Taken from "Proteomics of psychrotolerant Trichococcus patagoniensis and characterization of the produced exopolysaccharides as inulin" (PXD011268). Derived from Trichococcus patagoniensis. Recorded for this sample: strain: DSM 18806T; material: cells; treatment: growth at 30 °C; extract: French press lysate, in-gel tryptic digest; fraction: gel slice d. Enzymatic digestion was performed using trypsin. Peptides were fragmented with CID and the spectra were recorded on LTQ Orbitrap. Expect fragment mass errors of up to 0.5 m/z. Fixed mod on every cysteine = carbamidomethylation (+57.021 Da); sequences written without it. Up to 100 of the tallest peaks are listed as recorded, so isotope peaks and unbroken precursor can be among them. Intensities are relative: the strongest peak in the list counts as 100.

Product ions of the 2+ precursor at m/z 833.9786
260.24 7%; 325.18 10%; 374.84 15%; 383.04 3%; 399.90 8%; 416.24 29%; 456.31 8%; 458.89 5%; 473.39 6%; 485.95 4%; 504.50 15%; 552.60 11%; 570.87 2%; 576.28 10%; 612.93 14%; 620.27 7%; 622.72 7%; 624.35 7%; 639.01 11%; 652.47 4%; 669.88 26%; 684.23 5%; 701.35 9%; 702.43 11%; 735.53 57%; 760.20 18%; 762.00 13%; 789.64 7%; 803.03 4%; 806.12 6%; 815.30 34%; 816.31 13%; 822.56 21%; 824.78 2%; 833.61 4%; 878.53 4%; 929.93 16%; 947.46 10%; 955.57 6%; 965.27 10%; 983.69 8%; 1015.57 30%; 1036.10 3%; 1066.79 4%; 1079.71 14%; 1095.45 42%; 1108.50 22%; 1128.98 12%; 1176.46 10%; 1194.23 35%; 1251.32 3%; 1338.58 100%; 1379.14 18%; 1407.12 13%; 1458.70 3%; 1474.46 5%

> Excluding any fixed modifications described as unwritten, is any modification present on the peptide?
No.

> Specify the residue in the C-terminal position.
Arginine, i.e. R.

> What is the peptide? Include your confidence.
SQLPLIEAITQGQLR - 99%

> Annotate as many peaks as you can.
1338.58 (y12), 815.30 (y7), 1015.57 (y9), 416.24 (y3), 669.88 (y12 2+), 816.31 (y7 13C), 702.43 (y6), 1176.46 (b11-H2O), 947.46 (b9-H2O), 456.31 (y4-NH3), 624.35 (a6), 473.39 (y4), 684.23 (y6-H2O), 652.47 (b6), 1066.79 (b10)

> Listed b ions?
b6 and b10.

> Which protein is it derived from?
Large ribosomal subunit protein bL19 (rplS, A0A2T5IAE0), residues 2 to 16.

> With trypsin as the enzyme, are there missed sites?
Count: 0.

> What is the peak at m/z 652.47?
m/z 652.47 represents b6, namely the first 6 residues (SQLPLI), charge 1+.